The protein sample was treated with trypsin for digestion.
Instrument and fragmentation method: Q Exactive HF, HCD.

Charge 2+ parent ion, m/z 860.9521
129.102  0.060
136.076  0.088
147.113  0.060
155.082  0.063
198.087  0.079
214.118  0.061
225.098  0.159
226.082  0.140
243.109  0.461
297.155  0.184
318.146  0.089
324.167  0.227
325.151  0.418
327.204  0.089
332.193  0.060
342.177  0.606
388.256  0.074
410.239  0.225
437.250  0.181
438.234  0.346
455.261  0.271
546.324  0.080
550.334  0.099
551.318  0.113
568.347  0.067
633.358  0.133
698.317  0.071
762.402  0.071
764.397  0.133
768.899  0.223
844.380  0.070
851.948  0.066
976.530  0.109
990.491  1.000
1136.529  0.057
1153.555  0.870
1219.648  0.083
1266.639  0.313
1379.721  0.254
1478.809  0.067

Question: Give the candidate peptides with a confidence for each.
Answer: QNVLIYPEMSGTLQK (firm)

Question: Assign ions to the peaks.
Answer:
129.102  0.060 [y1-18]
136.076  0.088 [imm Y]
147.113  0.060 [y1]
155.082  0.063 [?]
198.087  0.079 [?]
214.118  0.061 [internal NV]
225.098  0.159 [b2-18]
226.082  0.140 [b2-17]
243.109  0.461 [b2]
297.155  0.184 [?]
318.146  0.089 [?]
324.167  0.227 [b3-18]
325.151  0.418 [b3-17]
327.204  0.089 [internal NVL]
332.193  0.060 [?]
342.177  0.606 [b3]
388.256  0.074 [y3]
410.239  0.225 [?]
437.250  0.181 [b4-18]
438.234  0.346 [b4-17]
455.261  0.271 [b4]
546.324  0.080 [y5]
550.334  0.099 [b5-18]
551.318  0.113 [b5-17]
568.347  0.067 [b5]
633.358  0.133 [y6]
698.317  0.071 [?]
762.402  0.071 [?]
764.397  0.133 [y7]
768.899  0.223 [?]
844.380  0.070 [?]
851.948  0.066 [precursor-18(2+)]
976.530  0.109 [?]
990.491  1.000 [y9]
1136.529  0.057 [y10-17]
1153.555  0.870 [y10]
1219.648  0.083 [?]
1266.639  0.313 [y11]
1379.721  0.254 [y12]
1478.809  0.067 [?]
Apparently also in the isolation window: LAPGYGSVTLTLTDGQK, charge 2, m/z 860.96; its peaks: y3 = 332.19, y7 = 762.40, y9 = 976.53, y12 = 1219.65